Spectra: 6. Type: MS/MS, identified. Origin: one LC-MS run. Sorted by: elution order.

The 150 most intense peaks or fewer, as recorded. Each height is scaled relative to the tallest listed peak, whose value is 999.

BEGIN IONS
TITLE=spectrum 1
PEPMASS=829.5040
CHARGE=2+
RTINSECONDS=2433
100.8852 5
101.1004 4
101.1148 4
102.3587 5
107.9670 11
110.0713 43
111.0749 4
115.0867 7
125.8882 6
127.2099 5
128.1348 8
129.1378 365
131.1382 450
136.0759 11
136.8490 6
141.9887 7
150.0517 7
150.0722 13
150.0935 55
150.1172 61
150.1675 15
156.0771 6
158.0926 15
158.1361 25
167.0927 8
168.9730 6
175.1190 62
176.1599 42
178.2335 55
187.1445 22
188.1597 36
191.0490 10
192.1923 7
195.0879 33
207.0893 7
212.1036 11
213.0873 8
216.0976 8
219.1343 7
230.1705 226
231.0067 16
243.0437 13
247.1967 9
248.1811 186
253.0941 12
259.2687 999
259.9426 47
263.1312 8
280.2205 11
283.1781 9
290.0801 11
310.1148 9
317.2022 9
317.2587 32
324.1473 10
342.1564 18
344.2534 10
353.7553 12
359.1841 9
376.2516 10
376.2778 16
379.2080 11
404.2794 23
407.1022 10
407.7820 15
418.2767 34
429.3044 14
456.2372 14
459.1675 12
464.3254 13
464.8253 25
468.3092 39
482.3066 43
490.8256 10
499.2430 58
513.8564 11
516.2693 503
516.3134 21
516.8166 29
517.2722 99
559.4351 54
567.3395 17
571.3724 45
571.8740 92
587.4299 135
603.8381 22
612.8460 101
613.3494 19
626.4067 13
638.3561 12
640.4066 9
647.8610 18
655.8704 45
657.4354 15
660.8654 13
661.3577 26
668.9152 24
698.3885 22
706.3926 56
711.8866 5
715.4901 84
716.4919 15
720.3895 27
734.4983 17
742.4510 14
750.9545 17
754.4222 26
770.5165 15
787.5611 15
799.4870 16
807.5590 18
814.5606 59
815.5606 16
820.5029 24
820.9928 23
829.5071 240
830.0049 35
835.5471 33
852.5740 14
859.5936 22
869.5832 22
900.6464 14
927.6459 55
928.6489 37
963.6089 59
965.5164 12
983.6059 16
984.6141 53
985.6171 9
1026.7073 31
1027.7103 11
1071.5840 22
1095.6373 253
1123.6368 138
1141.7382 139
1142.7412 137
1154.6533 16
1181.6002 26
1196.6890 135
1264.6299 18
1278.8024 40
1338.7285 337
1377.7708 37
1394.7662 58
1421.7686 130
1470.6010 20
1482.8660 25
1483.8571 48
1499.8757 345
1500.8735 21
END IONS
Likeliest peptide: (+229.16)-K(+229.16)QVLVDHGFR at M+1
Confidence: confident
Taxon: Bacillus subtilis
Annotated peaks: 110.0713 immonium H, 111.0749 immonium H isotope, 128.1348 reporter, 129.1378 reporter, 131.1382 reporter, 158.0926 y1-NH3+, 175.1190 y1+, 230.1705 intact tag, 310.1148 internal DHG, 342.1564 internal HGF, 379.2080 y3+, 499.2430 y4-NH3+, 513.8564 b5++, 516.2693 y4+, 517.2722 y4+ isotope, 559.4351 a1+, 571.3724 b6++, 571.8740 b6++ isotope, 587.4299 b1+, 715.4901 b2+, 716.4919 b2+ isotope, 814.5606 b3+, 815.5606 b3+ isotope, 820.5029 prec-NH3++, 927.6459 b4+, 928.6489 b4+ isotope, 1026.7073 b5+, 1027.7103 b5+ isotope, 1141.7382 b6+, 1142.7412 b6+ isotope, 1278.8024 b7+, 1482.8660 b9+, 1483.8571 b9+ isotope

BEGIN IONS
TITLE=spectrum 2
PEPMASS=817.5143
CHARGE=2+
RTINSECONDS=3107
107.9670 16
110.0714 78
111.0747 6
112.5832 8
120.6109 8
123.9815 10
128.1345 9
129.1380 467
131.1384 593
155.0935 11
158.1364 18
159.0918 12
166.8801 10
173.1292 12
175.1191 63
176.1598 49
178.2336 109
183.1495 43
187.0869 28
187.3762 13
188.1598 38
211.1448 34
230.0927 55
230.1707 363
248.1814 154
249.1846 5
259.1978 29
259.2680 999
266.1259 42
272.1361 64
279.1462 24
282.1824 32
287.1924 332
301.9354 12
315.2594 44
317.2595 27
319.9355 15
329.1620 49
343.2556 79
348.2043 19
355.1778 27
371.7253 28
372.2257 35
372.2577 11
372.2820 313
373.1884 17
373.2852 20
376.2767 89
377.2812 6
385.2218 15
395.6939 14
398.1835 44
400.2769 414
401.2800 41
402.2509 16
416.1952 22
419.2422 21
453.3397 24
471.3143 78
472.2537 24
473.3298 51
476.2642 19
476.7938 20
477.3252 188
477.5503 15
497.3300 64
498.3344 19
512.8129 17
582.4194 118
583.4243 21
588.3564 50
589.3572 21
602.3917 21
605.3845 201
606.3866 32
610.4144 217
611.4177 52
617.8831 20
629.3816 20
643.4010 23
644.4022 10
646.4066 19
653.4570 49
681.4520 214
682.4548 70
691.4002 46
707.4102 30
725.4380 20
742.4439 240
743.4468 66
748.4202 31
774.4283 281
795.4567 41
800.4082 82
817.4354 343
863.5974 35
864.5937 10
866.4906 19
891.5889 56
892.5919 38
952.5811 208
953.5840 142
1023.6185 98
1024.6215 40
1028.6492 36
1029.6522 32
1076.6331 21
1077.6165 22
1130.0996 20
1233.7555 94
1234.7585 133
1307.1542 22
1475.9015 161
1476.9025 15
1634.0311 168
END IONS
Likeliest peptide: (+229.16)-GLPIAPIHQTK(+229.16) at M+1
Confidence: confident
Taxon: Bacillus subtilis
Annotated peaks: 110.0714 immonium H, 111.0747 immonium H isotope, 128.1345 reporter, 129.1380 reporter, 131.1384 reporter, 183.1495 internal LP-CO, 211.1448 internal LP, 230.1707 intact tag, 259.1978 a1+, 266.1259 internal HQ, 282.1824 internal PIA, 287.1924 b1+, 348.2043 internal PIH, 372.2820 a2+, 373.2852 a2+ isotope, 376.2767 y1+, 377.2812 y1+ isotope, 400.2769 b2+, 401.2800 b2+ isotope, 419.2422 internal APIH, 476.2642 internal PIHQ, 476.7938 y6++, 477.3252 y2+, 497.3300 b3+, 498.3344 b3+ isotope, 582.4194 a4+, 583.4243 a4+ isotope, 588.3564 y3-NH3+, 589.3572 y3-NH3+ isotope, 605.3845 y3+, 606.3866 y3+ isotope, 610.4144 b4+, 611.4177 b4+ isotope, 629.3816 b10++, 653.4570 a5+, 681.4520 b5+, 682.4548 b5+ isotope, 742.4439 y4+, 743.4468 y4+ isotope, 863.5974 a7+, 864.5937 a7+ isotope, 891.5889 b7+, 892.5919 b7+ isotope, 952.5811 y6+, 953.5840 y6+ isotope, 1023.6185 y7+, 1024.6215 y7+ isotope, 1028.6492 b8+, 1029.6522 b8+ isotope, 1233.7555 y9+, 1234.7585 y9+ isotope

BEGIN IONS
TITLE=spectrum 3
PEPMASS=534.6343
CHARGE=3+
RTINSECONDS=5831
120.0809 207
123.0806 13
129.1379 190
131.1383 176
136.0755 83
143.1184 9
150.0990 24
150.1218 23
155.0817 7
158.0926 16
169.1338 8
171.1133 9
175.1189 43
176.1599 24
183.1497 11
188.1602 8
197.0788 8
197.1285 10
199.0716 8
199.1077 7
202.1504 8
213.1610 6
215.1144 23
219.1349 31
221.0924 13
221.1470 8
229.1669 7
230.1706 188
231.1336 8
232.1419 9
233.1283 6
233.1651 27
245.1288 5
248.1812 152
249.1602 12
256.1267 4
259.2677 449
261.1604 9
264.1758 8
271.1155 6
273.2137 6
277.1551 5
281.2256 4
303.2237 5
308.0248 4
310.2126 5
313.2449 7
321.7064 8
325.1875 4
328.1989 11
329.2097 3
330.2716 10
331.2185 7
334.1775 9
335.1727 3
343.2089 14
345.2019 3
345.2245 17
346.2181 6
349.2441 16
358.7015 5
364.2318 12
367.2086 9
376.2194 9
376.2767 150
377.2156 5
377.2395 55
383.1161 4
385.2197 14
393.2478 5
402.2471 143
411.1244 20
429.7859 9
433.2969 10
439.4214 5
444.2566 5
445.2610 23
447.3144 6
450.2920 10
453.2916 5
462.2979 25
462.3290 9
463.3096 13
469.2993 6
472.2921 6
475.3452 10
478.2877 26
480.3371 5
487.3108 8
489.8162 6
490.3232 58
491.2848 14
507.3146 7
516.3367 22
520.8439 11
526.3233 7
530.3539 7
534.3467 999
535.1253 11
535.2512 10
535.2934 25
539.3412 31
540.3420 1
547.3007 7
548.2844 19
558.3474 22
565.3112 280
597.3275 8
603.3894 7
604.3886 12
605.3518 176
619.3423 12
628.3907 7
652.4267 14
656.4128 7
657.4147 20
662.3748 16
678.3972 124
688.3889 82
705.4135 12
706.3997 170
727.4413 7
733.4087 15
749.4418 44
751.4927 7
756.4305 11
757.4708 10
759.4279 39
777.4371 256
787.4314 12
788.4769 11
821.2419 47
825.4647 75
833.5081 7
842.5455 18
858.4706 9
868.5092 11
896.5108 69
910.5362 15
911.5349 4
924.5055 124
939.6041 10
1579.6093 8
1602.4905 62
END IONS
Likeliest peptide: (+229.16)-FIDTAFIYGLGR
Confidence: confident
Taxon: Bacillus subtilis
Annotated peaks: 120.0809 immonium F, 129.1379 reporter, 131.1383 reporter, 136.0755 immonium Y, 143.1184 internal GL-CO, 158.0926 y1-NH3+, 171.1133 internal GL, 175.1189 y1+, 215.1144 y2-NH3+, 221.0924 internal YG, 230.1706 intact tag, 232.1419 y2+, 233.1651 internal FI-CO, 249.1602 internal IY-CO, 261.1604 internal FI, 277.1551 internal IY, 328.1989 y3-NH3+, 334.1775 internal IYG, 345.2245 y3+, 349.2441 a1+, 377.2395 b1+, 385.2197 y4-NH3+, 402.2471 y4+, 462.3290 a2+, 490.3232 b2+, 548.2844 y5-NH3+, 565.3112 y5+, 605.3518 b3+, 678.3972 y6+, 688.3889 b4-H2O+, 706.3997 b4+, 749.4418 a5+, 759.4279 b5-H2O+, 777.4371 b5+, 825.4647 y7+, 896.5108 a6+, 924.5055 b6+

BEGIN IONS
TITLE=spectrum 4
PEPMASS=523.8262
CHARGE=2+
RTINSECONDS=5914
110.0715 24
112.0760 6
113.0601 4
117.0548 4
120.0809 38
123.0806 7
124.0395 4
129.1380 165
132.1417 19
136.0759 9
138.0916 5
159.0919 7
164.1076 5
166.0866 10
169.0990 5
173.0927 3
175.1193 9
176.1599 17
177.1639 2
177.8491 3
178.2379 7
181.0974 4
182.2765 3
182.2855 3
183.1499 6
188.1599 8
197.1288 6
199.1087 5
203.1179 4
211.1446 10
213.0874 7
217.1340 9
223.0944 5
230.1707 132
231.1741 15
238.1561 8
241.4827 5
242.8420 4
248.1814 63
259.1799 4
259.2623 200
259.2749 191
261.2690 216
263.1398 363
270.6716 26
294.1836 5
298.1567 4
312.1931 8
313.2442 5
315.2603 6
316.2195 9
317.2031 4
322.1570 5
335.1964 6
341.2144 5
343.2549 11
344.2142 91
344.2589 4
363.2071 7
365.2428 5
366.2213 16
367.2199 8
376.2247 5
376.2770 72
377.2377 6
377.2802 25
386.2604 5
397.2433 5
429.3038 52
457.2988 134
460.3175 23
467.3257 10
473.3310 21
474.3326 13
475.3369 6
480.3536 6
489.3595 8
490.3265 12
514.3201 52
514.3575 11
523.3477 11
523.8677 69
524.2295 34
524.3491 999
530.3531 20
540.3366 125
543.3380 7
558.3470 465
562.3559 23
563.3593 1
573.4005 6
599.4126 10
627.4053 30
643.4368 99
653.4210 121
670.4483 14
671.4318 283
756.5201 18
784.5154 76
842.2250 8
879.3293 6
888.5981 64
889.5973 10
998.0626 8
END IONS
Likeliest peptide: (+229.16)-NITILPF
Confidence: confident
Taxon: Bacillus subtilis
Annotated peaks: 120.0809 immonium F, 129.1380 reporter, 166.0866 y1+, 183.1499 internal LP-CO, 211.1446 internal LP, 230.1707 intact tag, 231.1741 intact tag isotope, 263.1398 y2+, 316.2195 a1+, 344.2142 b1+, 376.2247 y3+, 429.3038 a2+, 457.2988 b2+, 530.3531 a3+, 540.3366 b3-H2O+, 558.3470 b3+, 643.4368 a4+, 653.4210 b4-H2O+, 671.4318 b4+, 756.5201 a5+, 784.5154 b5+

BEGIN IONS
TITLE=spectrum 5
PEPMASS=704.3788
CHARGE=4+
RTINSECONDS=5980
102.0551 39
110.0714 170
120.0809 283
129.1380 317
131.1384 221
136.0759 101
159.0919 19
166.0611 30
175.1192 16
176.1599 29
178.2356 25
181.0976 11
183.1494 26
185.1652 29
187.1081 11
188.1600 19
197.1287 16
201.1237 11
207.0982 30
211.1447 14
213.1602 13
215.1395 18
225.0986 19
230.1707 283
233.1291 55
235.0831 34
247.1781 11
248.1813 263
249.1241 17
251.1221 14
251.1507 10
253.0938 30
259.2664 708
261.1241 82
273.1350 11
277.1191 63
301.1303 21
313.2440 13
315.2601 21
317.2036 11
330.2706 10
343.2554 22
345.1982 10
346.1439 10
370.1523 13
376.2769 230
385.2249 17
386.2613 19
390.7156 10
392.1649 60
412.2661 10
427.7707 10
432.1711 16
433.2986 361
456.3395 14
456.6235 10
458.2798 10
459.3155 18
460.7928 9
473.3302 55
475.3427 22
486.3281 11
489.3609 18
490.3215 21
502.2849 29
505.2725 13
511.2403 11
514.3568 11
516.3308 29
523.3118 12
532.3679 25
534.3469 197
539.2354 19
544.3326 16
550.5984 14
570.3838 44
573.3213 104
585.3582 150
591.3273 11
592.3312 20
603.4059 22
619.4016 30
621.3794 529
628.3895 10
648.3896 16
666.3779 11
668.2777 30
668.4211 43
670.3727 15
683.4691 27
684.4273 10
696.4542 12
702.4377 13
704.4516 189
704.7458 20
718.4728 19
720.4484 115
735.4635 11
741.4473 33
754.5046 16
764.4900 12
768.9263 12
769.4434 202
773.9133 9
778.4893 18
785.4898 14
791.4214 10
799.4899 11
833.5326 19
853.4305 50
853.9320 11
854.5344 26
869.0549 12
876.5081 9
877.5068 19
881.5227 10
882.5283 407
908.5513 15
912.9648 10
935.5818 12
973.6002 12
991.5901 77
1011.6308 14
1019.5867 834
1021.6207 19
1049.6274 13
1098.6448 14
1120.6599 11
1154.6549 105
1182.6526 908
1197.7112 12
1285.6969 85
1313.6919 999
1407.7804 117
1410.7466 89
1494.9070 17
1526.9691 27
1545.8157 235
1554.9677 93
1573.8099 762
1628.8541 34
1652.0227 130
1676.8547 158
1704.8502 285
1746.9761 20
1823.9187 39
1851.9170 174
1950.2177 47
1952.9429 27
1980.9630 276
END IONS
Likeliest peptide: (+229.16)-SGQAPVIHYMPYMFELVSTGK(+229.16) at M+1
Confidence: confident
Taxon: Bacillus subtilis
Annotated peaks: 102.0551 immonium E, 110.0714 immonium H, 120.0809 immonium F, 129.1380 reporter, 131.1384 reporter, 136.0759 immonium Y, 185.1652 internal VI-CO, 187.1081 internal VS, 197.1287 internal PV, 213.1602 internal VI, 230.1707 intact tag, 233.1291 internal PY-CO, 249.1241 internal FE-CO, 251.1507 internal IH, 261.1241 internal PY, 273.1350 internal HY-CO, 277.1191 internal FE, 301.1303 internal HY, 317.2036 b1+, 376.2769 y1+, 392.1649 internal YMP, 432.1711 internal HYM, 433.2986 y2+, 502.2849 b3+, 516.3308 y3-H2O+, 534.3469 y3+, 539.2354 internal PYMF, 573.3213 b4+, 621.3794 y4+, 668.2777 internal PYMFE, 670.3727 b5+, 702.4377 y5-H2O+, 720.4484 y5+, 741.4473 a6+, 769.4434 b6+, 833.5326 y6+, 854.5344 a7+, 882.5283 b7+, 991.5901 a8+, 1019.5867 b8+, 1154.6549 a9+, 1182.6526 b9+, 1285.6969 a10+, 1313.6919 b10+, 1410.7466 b11+, 1545.8157 a12+, 1573.8099 b12+, 1676.8547 a13+, 1704.8502 b13+, 1823.9187 a14+, 1851.9170 b14+, 1980.9630 b15+

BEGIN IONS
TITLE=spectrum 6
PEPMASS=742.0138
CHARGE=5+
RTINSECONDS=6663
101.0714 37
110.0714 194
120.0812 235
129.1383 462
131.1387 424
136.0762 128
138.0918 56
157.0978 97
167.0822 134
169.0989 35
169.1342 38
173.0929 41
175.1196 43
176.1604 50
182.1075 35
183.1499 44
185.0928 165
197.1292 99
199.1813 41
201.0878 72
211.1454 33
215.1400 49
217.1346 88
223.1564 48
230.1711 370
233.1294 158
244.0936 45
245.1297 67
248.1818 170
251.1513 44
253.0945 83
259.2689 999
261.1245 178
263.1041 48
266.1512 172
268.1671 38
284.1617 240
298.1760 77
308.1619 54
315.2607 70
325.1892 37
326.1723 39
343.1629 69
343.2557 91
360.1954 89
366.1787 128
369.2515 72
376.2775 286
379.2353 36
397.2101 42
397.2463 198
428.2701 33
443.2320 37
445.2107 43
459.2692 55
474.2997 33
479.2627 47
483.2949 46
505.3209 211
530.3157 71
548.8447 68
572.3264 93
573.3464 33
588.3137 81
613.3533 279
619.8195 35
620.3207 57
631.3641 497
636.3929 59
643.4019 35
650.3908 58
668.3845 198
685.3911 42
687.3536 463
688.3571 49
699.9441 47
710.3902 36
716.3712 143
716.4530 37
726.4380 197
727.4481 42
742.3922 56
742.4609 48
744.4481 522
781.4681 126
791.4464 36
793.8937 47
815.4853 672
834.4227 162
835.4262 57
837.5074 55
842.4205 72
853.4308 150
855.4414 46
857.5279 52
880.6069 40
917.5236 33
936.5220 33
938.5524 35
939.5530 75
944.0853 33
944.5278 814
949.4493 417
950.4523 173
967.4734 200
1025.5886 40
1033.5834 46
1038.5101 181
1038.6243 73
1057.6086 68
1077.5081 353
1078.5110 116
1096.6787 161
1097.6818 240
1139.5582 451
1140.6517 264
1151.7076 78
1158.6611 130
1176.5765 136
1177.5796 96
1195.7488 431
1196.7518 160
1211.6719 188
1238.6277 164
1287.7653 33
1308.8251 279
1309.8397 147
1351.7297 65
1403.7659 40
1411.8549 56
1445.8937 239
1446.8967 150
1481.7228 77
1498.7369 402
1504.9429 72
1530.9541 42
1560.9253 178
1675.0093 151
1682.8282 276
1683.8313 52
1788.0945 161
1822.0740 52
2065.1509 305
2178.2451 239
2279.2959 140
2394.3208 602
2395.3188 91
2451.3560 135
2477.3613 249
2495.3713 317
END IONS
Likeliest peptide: (+229.16)-AGATTIAEITALGIPSVLIPSPYVTANHQEVNAR at M+2
Confidence: confident
Taxon: Bacillus subtilis
Annotated peaks: 101.0714 immonium Q, 110.0714 immonium H, 129.1383 reporter, 131.1387 reporter, 136.0762 immonium Y, 175.1196 y1+, 230.1711 intact tag, 266.1512 internal PSV-H2O, 268.1671 internal GIP, 284.1617 internal PSV, 298.1760 internal IPS, 343.1629 internal EVN, 360.1954 internal PYV, 397.2463 internal IPSV, 445.2107 internal PSPY, 459.2692 y4+, 530.3157 b4+, 588.3137 y5+, 613.3533 b5-H2O+, 619.8195 y11++, 620.3207 y11++ isotope, 631.3641 b5+, 716.3712 y6+, 716.4530 a6+, 726.4380 b6-H2O+, 727.4481 b6-H2O+ isotope, 744.4481 b6+, 815.4853 b7+, 853.4308 y7+, 944.5278 b8+, 967.4734 y8+, 1038.5101 y9+, 1057.6086 b9+, 1139.5582 y10+, 1140.6517 b10-H2O+, 1158.6611 b10+, 1238.6277 y11+, 1481.7228 y13-NH3+, 1498.7369 y13+, 1682.8282 y15+, 1683.8313 y15+ isotope

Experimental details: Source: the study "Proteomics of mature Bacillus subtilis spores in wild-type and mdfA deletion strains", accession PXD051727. This one is from Bacillus subtilis PY79. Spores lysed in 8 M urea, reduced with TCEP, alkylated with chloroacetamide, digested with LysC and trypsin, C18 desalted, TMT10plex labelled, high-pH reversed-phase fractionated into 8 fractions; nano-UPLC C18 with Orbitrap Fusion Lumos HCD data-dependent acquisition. Recorded for this sample: strain: PY79; material: mature spores; extract: high pH reversed-phase peptide fraction; fraction: 7. Enzyme used for proteolysis: trypsin.